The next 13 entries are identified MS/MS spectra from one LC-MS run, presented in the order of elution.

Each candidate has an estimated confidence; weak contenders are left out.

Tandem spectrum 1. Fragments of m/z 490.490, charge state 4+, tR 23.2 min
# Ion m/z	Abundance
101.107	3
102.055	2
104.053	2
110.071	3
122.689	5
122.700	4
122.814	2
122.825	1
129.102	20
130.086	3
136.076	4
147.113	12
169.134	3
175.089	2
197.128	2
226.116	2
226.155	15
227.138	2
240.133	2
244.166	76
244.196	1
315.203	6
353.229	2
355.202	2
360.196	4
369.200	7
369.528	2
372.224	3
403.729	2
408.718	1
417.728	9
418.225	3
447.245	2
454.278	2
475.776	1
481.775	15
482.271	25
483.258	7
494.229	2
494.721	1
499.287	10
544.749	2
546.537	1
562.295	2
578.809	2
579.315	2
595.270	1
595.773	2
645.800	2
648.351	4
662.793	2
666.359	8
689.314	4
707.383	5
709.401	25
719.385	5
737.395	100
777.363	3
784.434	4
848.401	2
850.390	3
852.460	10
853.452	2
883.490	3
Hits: {"KEPQVSTTTHYNHMGTK": "probable"}
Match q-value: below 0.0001
Protein: Receptor-type tyrosine-protein phosphatase zeta (Ptprz1, B9EKR1)
Precursor neutral mass: 1957.931 Da
Assignments: {"a1": 101.107, "imm. E": 102.055, "imm. M": 104.053, "imm. H": 110.071, "y1-H2O": 129.102, "y1-NH3": 130.086, "imm. Y": 136.076, "y1": 147.113, "b2-H2O": 240.133, "b3": 355.202, "b4": 483.258, "y8++": 494.229, "y9++": 544.749, "y10++": 595.270, "y11++": 645.800, "y12++": 689.314, "y7": 850.390, "b8-H2O": 853.452}

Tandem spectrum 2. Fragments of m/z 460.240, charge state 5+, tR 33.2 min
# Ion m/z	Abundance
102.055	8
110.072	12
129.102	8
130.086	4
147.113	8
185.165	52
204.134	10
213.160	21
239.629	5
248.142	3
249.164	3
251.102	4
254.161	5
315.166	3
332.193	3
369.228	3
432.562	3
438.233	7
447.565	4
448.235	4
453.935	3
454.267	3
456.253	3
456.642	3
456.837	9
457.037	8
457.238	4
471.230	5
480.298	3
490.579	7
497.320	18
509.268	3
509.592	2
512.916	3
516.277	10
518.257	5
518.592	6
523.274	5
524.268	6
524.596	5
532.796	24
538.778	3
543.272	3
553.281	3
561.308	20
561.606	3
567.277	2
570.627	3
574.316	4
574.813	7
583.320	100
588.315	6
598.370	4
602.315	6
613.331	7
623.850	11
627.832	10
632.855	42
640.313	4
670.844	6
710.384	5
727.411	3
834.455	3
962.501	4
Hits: {"QRTHVMRFFHETETPRPK": "probable"}
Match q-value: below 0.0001
Protein: NADH dehydrogenase [ubiquinone] 1 alpha subcomplex subunit 6 (Ndufa6, Q9CQZ5)
Precursor neutral mass: 2296.164 Da
Assignments: {"imm. E": 102.055, "imm. H": 110.072, "y1-H2O": 129.102, "y1-NH3": 130.086, "y1": 147.113, "y4++": 249.164, "b10+++": 447.565, "precursor-H2O^5": 456.642, "precursor-NH3^5": 456.837, "precursor-NH3^5 iso1": 457.037, "precursor-NH3^5 iso2": 457.238, "y4-NH3": 480.298, "b11+++": 490.579, "y4": 497.320, "b4": 523.274, "y9-H2O++": 538.778, "b13+++": 567.277, "y5": 598.370, "b9++": 602.315, "b10++": 670.844, "y6-NH3": 710.384, "y6": 727.411}

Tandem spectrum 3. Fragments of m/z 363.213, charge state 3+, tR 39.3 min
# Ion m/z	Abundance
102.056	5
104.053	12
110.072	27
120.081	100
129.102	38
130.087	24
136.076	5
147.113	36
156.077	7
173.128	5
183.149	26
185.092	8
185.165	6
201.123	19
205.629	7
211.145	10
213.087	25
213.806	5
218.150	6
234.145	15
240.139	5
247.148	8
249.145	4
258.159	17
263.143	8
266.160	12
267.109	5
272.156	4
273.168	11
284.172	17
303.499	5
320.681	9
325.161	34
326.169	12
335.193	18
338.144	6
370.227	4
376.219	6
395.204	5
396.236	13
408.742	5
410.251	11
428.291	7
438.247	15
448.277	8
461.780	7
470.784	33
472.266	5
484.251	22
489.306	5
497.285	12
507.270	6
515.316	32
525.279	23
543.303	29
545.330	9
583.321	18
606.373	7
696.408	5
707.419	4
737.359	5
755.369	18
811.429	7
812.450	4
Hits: {"FPRAAPLTSK": "secure"}
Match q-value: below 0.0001
Protein: Cytoplasmic polyadenylation element-binding protein 3 (Cpeb3, Q7TN99)
Precursor neutral mass: 1086.617 Da
Assignments: {"imm. F": 120.081, "y1-H2O": 129.102, "y1-NH3": 130.087, "y1": 147.113, "y2": 234.145, "b5++": 272.156, "y5++": 273.168, "b6++": 320.681, "y3": 335.193, "int. PRAA": 396.236, "y4": 448.277, "y9-H2O++": 461.780, "y9++": 470.784, "b4": 472.266, "b5": 543.303, "y5": 545.330, "int. PRAAPL": 606.373}
Probable co-eluting peptide: EGRLSPDIVAEHK, 4+, precursor 363.45. Ions: y2 284.172, y4 484.251, y5 583.321, y6 696.408, b7 755.369, y7 811.429

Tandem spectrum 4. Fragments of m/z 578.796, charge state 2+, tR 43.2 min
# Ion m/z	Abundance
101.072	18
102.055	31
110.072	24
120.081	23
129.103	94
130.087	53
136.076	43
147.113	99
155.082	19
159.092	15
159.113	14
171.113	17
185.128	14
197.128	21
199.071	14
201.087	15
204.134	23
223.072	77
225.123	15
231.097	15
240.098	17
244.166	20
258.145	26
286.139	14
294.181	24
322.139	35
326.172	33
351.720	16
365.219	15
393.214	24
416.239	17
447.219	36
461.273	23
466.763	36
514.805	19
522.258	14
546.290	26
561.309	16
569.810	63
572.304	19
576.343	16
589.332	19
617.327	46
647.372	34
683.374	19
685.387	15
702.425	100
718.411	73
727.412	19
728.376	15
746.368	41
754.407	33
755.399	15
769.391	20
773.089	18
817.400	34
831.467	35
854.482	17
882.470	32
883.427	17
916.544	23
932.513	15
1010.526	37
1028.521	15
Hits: {"EPLAEAVGGEGK": "secure"}
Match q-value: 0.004
Protein: PHD finger protein 3 (Phf3, B2RQG2)
Precursor neutral mass: 1155.577 Da
Assignments: {"a1": 102.055, "y1-H2O": 129.103, "y1-NH3": 130.087, "y1": 147.113, "y2": 204.134, "b4-H2O": 393.214, "y5": 447.219, "b5-H2O": 522.258, "y6": 546.290, "y7": 617.327, "y8": 746.368, "y9": 817.400, "y11-NH3": 1010.526}

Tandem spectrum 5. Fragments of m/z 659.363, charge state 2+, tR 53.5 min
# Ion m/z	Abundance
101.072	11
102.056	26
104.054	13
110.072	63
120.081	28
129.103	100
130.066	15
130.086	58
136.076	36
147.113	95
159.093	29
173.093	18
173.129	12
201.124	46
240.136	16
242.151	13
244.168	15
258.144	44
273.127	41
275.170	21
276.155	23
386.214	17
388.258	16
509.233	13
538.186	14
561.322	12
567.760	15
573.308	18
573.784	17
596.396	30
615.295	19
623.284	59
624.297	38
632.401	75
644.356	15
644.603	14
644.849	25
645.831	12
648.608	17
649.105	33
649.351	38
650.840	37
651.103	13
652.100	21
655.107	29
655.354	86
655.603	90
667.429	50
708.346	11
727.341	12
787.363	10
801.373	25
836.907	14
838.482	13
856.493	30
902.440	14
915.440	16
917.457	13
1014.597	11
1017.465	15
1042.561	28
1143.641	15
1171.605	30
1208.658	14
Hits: {"SSPRLITTWEK": "probable"}
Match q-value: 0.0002
Protein: Transmembrane protein 19 (Tmem19, Q91W52)
Precursor neutral mass: 1316.711 Da
Assignments: {"imm. E": 102.056, "y1-H2O": 129.103, "y1-NH3": 130.086, "y1": 147.113, "imm. W": 159.093, "y2-H2O": 258.144, "y2": 276.155, "precursor-NH3++": 650.840, "b8-H2O": 838.482, "b8": 856.493, "b9": 1042.561, "y9": 1143.641, "b10": 1171.605}

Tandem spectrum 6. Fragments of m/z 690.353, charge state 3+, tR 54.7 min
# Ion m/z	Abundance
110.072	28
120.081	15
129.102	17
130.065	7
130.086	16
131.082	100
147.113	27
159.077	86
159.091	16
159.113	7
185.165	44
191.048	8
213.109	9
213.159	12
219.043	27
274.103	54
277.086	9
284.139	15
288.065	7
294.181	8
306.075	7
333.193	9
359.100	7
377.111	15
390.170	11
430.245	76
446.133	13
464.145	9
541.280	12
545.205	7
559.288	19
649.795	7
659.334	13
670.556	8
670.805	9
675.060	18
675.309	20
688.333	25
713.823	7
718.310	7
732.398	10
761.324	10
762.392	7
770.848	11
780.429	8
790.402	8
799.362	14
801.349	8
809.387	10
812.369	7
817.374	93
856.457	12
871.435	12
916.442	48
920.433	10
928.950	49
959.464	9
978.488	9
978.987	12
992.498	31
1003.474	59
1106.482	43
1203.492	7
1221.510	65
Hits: {"LVDYDSARHHLEALQSSK": "probable"}
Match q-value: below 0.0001
Precursor neutral mass: 2068.037 Da
Assignments: {"imm. H": 110.072, "y1-H2O": 129.102, "y1-NH3": 130.086, "y1": 147.113, "a2": 185.165, "b2": 213.159, "b6-H2O": 675.309, "y13++": 732.398, "y7": 762.392, "y15++": 871.435, "b8": 920.433, "y16++": 928.950, "y17++": 978.488, "y17++ iso1": 978.987}
Probable co-eluting peptide: SADCSVEEEPWK, 2+, precursor 690.29. Ions: b2 159.077, b3 274.103, y2 333.193, b4 377.111, y3 430.245, b5 464.145, y4 559.288, y5 688.333, y6 817.374, y7 916.442, y8 1003.474, y9 1106.482, y10 1221.510

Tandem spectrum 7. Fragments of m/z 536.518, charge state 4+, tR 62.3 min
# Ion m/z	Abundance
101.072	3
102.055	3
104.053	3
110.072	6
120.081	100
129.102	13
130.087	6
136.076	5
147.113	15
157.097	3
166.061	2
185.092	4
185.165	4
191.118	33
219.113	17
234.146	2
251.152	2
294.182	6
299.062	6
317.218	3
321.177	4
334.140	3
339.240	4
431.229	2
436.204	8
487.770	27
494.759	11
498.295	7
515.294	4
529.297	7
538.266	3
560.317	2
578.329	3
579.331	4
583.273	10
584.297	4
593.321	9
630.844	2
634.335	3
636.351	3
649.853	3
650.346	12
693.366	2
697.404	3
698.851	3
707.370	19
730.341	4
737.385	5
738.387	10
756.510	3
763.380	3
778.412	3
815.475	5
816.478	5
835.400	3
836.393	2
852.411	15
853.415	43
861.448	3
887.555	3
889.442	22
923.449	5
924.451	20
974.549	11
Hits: {"DGARSVTRTIQNNFFDSSK": "secure"}
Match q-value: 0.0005
Protein: Synaptojanin-1 (Synj1, Q8CHC4)
Precursor neutral mass: 2142.043 Da
Assignments: {"imm. Q": 101.072, "imm. F": 120.081, "y1-H2O": 129.102, "y1-NH3": 130.087, "y1": 147.113, "y2": 234.146, "y3": 321.177, "y4": 436.204, "b10++": 529.297, "y5": 583.273, "b11++": 593.321, "b12++": 650.346, "b13-NH3++": 698.851, "b13++": 707.370, "y6": 730.341}
Probable co-eluting peptide: FADSLNEFK, 2+, precursor 535.76. Ions: b2 219.113, y2 294.182, b3 334.140, y6 737.385, y7 852.411, y8 923.449

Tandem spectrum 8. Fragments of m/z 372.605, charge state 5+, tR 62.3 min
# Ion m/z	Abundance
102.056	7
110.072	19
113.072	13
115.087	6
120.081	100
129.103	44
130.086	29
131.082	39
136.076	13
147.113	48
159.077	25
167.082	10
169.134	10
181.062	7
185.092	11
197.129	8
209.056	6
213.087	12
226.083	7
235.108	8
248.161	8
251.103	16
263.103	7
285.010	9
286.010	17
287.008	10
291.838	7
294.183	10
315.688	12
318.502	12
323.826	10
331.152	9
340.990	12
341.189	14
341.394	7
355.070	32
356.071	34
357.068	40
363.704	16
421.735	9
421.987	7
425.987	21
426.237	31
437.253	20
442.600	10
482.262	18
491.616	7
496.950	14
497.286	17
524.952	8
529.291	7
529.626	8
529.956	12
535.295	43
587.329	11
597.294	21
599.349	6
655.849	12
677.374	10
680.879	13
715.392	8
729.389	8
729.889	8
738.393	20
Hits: {"ASPDYERIINLRHFK": "probable"}
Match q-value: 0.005
Precursor neutral mass: 1857.989 Da
Assignments: {"imm. E": 102.056, "imm. H": 110.072, "imm. F": 120.081, "y1-H2O": 129.103, "y1-NH3": 130.086, "a2": 131.082, "imm. Y": 136.076, "y1": 147.113, "b2": 159.077, "y2": 294.183, "y13^5": 340.990, "y13^5 iso1": 341.189, "y13^5 iso2": 341.394, "y10+++": 442.600, "y11+++": 496.950, "y11+++ iso1": 497.286, "y12+++": 535.295}

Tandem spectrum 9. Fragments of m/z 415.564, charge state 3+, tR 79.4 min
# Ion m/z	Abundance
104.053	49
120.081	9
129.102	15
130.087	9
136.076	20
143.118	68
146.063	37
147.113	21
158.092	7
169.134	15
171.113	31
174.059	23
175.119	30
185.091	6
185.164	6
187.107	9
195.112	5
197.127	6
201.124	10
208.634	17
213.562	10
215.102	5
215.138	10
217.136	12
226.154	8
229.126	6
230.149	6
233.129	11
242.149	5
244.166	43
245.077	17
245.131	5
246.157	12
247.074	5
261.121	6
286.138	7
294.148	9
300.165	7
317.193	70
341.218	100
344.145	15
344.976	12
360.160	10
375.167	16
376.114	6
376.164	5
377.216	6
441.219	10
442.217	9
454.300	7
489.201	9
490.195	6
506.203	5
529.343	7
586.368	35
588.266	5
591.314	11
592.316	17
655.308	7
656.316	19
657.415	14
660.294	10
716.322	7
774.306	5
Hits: {"LMDEVAGIVAAR": "probable"}
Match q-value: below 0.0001
Protein: Cytosolic acyl coenzyme A thioester hydrolase (Acot7, Q91V12)
Precursor neutral mass: 1243.670 Da
Assignments: {"imm. M": 104.053, "y1-NH3": 158.092, "y1": 175.119, "y4++": 208.634, "a2": 217.136, "y2-NH3": 229.126, "int. AGI": 242.149, "b2": 245.131, "y2": 246.157, "y3-NH3": 300.165, "y3": 317.193, "int. DEV": 344.145, "b3": 360.160, "b4": 489.201, "y5": 529.343, "y6": 586.368, "b5": 588.266, "y7": 657.415, "b7": 716.322}
Probable co-eluting peptide: GLDPYNMLPPK, 3+, precursor 415.55. Ions: y1 147.113, b2 171.113, y2 244.166, b3 286.138, y3 341.218, y4 454.300, b6 660.294

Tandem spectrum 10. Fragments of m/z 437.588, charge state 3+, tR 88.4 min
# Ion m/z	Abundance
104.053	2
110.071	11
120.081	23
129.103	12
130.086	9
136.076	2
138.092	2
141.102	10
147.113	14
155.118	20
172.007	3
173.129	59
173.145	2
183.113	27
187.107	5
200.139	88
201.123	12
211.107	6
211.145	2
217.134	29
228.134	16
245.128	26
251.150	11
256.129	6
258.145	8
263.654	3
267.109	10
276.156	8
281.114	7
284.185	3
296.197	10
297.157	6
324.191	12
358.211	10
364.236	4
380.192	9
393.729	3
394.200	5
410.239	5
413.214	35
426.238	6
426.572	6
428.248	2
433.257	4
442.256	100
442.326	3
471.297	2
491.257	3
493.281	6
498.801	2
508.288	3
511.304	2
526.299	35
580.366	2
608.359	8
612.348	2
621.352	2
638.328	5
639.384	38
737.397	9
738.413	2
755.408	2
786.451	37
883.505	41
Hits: {"NLSLPFILHEK": "secure"}
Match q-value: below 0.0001
Protein: Cationic amino acid transporter 2 (Slc7a2, P18581)
Precursor neutral mass: 1309.742 Da
Assignments: {"imm. H": 110.071, "imm. F": 120.081, "y1-H2O": 129.103, "y1-NH3": 130.086, "y1": 147.113, "int. LS-CO": 173.129, "int. LS-H2O": 183.113, "a2": 200.139, "int. LS": 201.123, "b2-NH3": 211.107, "int. LP": 211.145, "int. PF-CO": 217.134, "b2": 228.134, "int. PF": 245.128, "int. LH": 251.150, "y2-H2O": 258.145, "y4++": 263.654, "int. HE": 267.109, "y2": 276.156, "b3-H2O": 297.157, "int. LPF": 358.211, "int. ILH": 364.236, "int. LHE": 380.192, "y6++": 393.729, "b4-H2O": 410.239, "y3": 413.214, "b4": 428.248, "y7++": 442.256, "int. LPFI": 471.297, "int. ILHE": 493.281, "y8++": 498.801, "y4-H2O": 508.288, "int. FILH": 511.304, "y4": 526.299, "int. PFILH": 608.359, "y5": 639.384, "int. PFILHE": 737.397, "y6": 786.451, "y7": 883.505}

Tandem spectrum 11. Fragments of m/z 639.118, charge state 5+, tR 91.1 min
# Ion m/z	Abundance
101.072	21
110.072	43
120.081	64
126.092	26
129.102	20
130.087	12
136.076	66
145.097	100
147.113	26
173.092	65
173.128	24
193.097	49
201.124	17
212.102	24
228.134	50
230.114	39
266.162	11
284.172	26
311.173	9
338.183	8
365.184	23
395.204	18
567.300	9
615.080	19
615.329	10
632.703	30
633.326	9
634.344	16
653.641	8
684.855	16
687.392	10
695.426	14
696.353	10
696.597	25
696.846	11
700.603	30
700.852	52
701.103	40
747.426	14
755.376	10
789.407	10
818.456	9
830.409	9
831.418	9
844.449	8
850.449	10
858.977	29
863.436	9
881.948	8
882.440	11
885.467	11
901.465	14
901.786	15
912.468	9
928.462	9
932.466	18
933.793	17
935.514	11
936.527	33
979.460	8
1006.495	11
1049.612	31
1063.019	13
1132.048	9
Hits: {"TAGYPNVNIHNFTTSWRDGM[+15.9949]AFNALIHK": "probable"}
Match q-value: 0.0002
Protein: Spectrin beta chain, non-erythrocytic 1 (Sptbn1, Q62261)
Precursor neutral mass: 3190.554 Da
Assignments: {"imm. H": 110.072, "imm. F": 120.081, "y1-H2O": 129.102, "y1-NH3": 130.087, "imm. Y": 136.076, "a2": 145.097, "y1": 147.113, "b2": 173.092, "b3-H2O": 212.102, "int. NI": 228.134, "b3": 230.114, "y2-H2O": 266.162, "y2": 284.172, "int. PNV": 311.173, "y6": 695.426, "y21+++": 830.409, "y14++": 831.418, "y22+++": 863.436, "y15++": 881.948, "b9-H2O": 912.468, "y16++": 932.466, "y24+++": 933.793, "y18++": 1063.019}

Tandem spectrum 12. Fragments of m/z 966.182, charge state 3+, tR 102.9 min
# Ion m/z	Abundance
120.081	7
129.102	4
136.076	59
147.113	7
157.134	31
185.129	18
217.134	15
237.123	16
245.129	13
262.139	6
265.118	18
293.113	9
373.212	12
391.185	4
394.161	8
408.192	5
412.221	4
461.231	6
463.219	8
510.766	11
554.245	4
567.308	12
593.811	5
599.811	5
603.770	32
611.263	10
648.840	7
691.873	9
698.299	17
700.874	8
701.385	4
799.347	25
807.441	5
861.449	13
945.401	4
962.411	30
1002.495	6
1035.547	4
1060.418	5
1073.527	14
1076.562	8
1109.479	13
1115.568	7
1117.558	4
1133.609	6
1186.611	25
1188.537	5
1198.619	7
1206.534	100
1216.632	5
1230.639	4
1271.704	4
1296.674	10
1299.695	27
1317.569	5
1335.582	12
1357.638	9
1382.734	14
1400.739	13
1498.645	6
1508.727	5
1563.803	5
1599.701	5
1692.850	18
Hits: {"TLSHRNPDVLYPSLNIGSFDLAIPEK": "probable"}
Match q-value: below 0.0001
Protein: Alpha-1,3/1,6-mannosyltransferase ALG2 (Alg2, Q9DBE8)
Precursor neutral mass: 2895.524 Da
Assignments: {"imm. F": 120.081, "y1-H2O": 129.102, "imm. Y": 136.076, "y1": 147.113, "y3": 373.212, "b8++": 461.231, "b9++": 510.766, "b10++": 567.308, "b11++": 648.840, "y10": 1076.562, "b10": 1133.609, "b11": 1296.674}
Probable co-eluting peptide: AIYDIERPDLITYEPFYTSGYEDK, 3+, precursor 966.80. Ions: b2 185.129, y2 262.139, y3 391.185, b4 463.219, y4 554.245, y6 698.299, y7 799.347, b7 861.449, y8 962.411, b9 1073.527, y9 1109.479, b10 1186.611, y10 1206.534, b11 1299.695, y11 1335.582, b12 1400.739, y12 1498.645, b13 1563.803, b14 1692.850

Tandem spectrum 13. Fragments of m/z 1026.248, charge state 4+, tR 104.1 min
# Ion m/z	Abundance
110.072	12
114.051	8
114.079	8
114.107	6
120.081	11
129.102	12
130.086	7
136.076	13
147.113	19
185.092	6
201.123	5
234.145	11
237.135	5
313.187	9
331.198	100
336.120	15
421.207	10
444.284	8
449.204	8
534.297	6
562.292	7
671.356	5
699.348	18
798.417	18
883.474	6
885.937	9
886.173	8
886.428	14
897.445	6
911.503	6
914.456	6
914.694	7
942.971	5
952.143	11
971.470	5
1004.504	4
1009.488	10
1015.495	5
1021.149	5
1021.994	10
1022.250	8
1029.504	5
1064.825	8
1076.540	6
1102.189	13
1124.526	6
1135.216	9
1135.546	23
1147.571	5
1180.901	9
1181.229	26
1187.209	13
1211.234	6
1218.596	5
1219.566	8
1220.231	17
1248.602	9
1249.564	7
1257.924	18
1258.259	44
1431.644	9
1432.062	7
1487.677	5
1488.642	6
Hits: {"YGDILHVINASDDEWWQARRVTLDGDSEEMGVIPSK": "probable"}
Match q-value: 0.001
Protein: Disks large homolog 2 (Dlg2, Q91XM9)
Precursor neutral mass: 4100.963 Da
Assignments: {"imm. H": 110.072, "y1-H2O": 129.102, "y1-NH3": 130.086, "imm. Y": 136.076, "y1": 147.113, "int. PS": 185.092, "int. VT": 201.123, "y2": 234.145, "int. HV": 237.135, "y3-H2O": 313.187, "y3": 331.198, "b3": 336.120, "a4": 421.207, "y4": 444.284, "b4": 449.204, "a5": 534.297, "b5": 562.292, "a6": 671.356, "b6": 699.348, "b7": 798.417, "b8": 911.503, "b24+++": 952.143, "b26+++": 1009.488, "precursor-NH3++++": 1021.994, "precursor-NH3++++ iso1": 1022.250, "y10": 1076.540, "y29+++": 1102.189, "b29+++": 1124.526, "y30+++": 1135.216, "b19++": 1135.546, "y31+++": 1180.901, "y31+++ iso1": 1181.229, "b31+++": 1187.209, "y32+++": 1218.596, "b32+++": 1220.231, "b33+++": 1257.924, "b33+++ iso1": 1258.259}

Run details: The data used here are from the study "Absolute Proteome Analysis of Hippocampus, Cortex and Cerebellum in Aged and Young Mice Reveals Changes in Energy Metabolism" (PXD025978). Organism(s): Mus musculus. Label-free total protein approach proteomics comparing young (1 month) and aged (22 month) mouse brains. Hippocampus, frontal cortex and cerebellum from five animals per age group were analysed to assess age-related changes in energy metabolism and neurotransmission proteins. The proteins had been digested by trypsin. The fragmentation method was HCD, and the measurements were made on Q Exactive HF.